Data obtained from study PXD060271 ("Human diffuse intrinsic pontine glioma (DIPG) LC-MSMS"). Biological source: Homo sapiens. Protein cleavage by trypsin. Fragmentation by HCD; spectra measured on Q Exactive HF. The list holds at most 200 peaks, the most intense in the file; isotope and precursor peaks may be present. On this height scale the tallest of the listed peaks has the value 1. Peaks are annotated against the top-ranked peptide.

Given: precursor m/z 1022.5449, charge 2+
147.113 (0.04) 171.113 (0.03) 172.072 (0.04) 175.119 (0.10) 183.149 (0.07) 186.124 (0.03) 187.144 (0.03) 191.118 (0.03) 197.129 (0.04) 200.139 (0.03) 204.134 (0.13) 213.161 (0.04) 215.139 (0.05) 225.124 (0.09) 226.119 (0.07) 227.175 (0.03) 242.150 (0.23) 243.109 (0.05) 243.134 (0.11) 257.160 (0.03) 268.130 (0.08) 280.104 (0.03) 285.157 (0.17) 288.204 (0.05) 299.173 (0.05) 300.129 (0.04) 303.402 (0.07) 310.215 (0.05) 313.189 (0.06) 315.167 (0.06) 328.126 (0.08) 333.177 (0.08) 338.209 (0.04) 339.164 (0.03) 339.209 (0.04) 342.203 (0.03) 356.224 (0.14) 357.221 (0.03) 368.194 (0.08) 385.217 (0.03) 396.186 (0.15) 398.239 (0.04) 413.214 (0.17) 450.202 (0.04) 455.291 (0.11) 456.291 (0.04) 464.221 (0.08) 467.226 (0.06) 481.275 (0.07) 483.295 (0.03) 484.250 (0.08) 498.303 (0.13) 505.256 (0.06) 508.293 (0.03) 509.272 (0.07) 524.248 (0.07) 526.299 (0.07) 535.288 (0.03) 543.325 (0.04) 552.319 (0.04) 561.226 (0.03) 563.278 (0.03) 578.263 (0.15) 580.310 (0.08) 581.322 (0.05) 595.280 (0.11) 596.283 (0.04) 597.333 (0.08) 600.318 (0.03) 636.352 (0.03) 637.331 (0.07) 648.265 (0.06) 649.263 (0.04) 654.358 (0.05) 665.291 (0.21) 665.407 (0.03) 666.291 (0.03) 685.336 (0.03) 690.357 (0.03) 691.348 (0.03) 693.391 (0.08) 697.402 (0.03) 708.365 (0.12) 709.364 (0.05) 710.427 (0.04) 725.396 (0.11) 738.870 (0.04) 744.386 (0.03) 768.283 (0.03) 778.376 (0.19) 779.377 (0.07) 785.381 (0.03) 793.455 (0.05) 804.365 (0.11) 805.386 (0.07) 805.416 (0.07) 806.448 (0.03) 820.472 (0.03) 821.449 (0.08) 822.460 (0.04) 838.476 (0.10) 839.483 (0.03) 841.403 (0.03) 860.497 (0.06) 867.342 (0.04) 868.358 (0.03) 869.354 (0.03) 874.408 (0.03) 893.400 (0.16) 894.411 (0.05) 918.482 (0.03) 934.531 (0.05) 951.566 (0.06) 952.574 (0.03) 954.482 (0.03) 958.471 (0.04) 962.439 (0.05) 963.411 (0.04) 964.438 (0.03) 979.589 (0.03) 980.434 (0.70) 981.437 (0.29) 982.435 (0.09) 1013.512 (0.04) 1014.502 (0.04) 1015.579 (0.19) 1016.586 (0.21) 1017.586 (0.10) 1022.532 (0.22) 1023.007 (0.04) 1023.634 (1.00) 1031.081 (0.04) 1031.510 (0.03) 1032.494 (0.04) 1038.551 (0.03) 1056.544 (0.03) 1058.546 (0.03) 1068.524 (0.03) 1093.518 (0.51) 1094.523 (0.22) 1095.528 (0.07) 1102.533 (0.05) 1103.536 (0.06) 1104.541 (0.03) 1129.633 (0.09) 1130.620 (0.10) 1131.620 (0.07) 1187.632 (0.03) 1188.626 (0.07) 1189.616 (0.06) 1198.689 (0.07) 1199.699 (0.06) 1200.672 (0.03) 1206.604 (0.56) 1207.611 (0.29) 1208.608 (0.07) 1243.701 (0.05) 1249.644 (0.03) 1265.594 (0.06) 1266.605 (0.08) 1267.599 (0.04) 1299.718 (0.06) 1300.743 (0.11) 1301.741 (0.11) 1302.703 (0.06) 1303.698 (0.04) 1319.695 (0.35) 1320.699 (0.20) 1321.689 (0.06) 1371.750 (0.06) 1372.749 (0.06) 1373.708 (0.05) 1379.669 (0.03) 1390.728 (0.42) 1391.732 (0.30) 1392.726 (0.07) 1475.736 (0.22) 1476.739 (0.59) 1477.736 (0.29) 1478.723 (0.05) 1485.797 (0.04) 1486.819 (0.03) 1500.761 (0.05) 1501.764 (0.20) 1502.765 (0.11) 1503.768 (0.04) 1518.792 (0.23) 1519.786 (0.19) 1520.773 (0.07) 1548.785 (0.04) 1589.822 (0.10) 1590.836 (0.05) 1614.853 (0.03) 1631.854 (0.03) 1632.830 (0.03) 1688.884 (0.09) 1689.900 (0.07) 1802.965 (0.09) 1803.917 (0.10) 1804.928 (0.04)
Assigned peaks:
- y1, 147.113
- y2, 204.134
- y3, 333.177
- y4, 464.221
- y5, 578.263
- y6, 665.291
- y7, 778.376
- y8, 893.400
- y9, 980.434
- y10, 1093.518
- y11, 1206.604
- y12, 1319.695
- y13, 1390.728
- y14, 1518.792
- y15, 1631.854
- y16, 1688.884
- b2, 242.150
- b4, 413.214
- b5, 526.299
- b6, 654.358
- b7, 725.396
- b8, 838.476
- b9, 951.566
- y2-H2O, 186.124
- y3-H2O, 315.167
- y5-NH3, 561.226
- y6-NH3, 648.265
- y9-H2O, 962.439
- y9-NH3, 963.411
- y13-NH3, 1373.708
- y14-H2O, 1500.761
- y14-NH3, 1501.764
- y15-NH3, 1614.853
- b2-NH3, 225.124
- b3-NH3, 339.164
- b4-NH3, 396.186
- b5-H2O, 508.293
- b5-NH3, 509.272
- b6-H2O, 636.352
- b6-NH3, 637.331
- b7-NH3, 708.365
- b8-H2O, 820.472
- b8-NH3, 821.449
- b9-NH3, 934.531
- a4, 385.217
- a5, 498.303
- a7, 697.402
- int. GL, 171.113
- int. NG, 172.072
- int. LL, 227.175
- int. QN, 243.109
- int. NGL, 285.157
- int. GLQ, 299.173
- int. QNG, 300.129
- int. LQA, 313.189
- y6-NH3 isotope, 649.263
- y6 isotope, 666.291
- b7-NH3 isotope, 709.364
- y7 isotope, 779.377
- b8-NH3 isotope, 822.460
- b8 isotope, 839.483
- y8 isotope, 894.411
- b9 isotope, 952.574
- y9 isotope, 981.437
- y9 2nd isotope, 982.435
- y10 isotope, 1094.523
- y10 2nd isotope, 1095.528
- y11 isotope, 1207.611
- y11 2nd isotope, 1208.608
- y12 isotope, 1320.699
- y13 isotope, 1391.732
- y13 2nd isotope, 1392.726
- y14-NH3 isotope, 1502.765
- y14-NH3 2nd isotope, 1503.768
- y14 isotope, 1519.786
- y16 isotope, 1689.900
Top hit: LQNGLQALLISDLSNMEGK (99%)
Elemental formula: C87H150N24O30S | Theoretical neutral mass: 2043.0670 Da | Precursor mass error: +4.0 ppm | Cleavages seen: 17 of 18 | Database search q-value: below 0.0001 | Protein's organism: Homo sapiens | Precursor neutral mass: 2043.075 Da